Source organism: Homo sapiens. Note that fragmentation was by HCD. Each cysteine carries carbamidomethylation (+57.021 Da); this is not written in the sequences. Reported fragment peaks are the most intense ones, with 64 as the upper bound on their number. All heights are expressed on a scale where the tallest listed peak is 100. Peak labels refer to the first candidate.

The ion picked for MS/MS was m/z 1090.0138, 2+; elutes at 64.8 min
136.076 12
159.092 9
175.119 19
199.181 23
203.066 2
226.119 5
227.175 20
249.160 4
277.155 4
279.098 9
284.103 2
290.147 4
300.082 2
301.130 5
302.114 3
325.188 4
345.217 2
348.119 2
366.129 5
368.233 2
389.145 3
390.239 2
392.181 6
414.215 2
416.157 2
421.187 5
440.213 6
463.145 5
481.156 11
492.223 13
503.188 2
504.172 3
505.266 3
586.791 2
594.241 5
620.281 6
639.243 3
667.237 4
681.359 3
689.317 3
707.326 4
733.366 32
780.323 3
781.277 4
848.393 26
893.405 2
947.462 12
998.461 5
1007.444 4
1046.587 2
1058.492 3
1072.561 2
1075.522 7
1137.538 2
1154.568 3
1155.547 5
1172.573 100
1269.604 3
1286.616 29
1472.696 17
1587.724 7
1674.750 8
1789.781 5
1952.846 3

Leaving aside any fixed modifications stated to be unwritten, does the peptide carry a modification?
No, there is none to report.

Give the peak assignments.
y1 at 175.119, y2 at 290.147, y3 at 421.187, y4 at 492.223, y5 at 620.281, y6 at 733.366, y7 at 848.393, y8 at 947.462, y9 at 1075.522, y10 at 1172.573, y10^2 at 586.791, y11 at 1286.616, y12 at 1472.696, y13 at 1587.724, y14 at 1674.750, y15 at 1789.781, y16 at 1952.846, b2 at 227.175, b3 at 390.239, b4 at 505.266, b6 at 707.326, b7 at 893.405, b8 at 1007.444, y9-17 at 1058.492, y10-18 at 1154.568, y10-17 at 1155.547, b6-18 at 689.317, a2 at 199.181, internal DS at 203.066, internal PQ at 226.119, internal LY-28 at 249.160, internal LY at 277.155, internal YD at 279.098, internal WN at 301.130, internal DW at 302.114, internal PQV at 325.188, internal YDS-18 at 348.119, internal YDS at 366.129, internal SDW at 389.145, internal LYD at 392.181, internal DWN at 416.157, internal PQVD at 440.213, internal YDSD at 481.156, internal SDWN at 503.188, internal DSDW at 504.172, internal PQVDLQ at 681.359, immonium Y at 136.076, immonium W at 159.092

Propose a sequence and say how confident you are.
ILYDSDWNPQVDLQAMDR
Conf.: 0.99
Could also be: n/a

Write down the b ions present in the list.
b2, b3, b4, b6, b7 and b8.

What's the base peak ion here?
For m/z 1172.573, the assignment is y10: the last 10 residues (PQVDLQAMDR), charge 1+.

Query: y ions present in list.
y1, y2, y3, y4, y5, y6, y7, y8, y9, y10, y11, y12, y13, y14, y15 and y16.